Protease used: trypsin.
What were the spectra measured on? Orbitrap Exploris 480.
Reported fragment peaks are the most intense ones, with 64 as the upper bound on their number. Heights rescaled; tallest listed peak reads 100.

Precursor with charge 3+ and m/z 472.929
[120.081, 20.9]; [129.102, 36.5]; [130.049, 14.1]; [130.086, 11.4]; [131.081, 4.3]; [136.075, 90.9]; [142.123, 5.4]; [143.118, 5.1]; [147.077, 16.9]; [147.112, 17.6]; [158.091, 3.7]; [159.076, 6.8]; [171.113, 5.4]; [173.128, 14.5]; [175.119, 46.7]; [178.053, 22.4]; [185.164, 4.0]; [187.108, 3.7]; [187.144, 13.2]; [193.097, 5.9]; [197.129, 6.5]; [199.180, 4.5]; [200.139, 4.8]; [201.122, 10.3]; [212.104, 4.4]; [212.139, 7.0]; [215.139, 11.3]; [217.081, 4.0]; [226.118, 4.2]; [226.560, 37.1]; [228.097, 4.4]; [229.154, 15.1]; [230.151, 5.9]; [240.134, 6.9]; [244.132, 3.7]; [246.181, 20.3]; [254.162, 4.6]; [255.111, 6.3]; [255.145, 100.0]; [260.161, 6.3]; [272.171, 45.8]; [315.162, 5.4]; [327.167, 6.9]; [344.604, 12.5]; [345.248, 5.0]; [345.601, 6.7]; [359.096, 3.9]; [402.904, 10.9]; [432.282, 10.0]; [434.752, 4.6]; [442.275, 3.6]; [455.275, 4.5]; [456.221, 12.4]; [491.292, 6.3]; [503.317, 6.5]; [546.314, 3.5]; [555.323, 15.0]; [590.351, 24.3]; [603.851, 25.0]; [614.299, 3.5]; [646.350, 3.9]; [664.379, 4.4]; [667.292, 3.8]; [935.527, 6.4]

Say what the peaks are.
y1-H2O: 129.102
y1-NH3: 130.086
imm Y: 136.075
y1: 147.112
y3²⁺: 173.128
y2-NH3: 229.154
y2: 246.181
y3: 345.248
y4: 432.282
y5: 503.317
y6: 590.351
b6-H2O: 646.350

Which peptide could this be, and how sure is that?
YKLTTGYSASVVK (confidence 99%)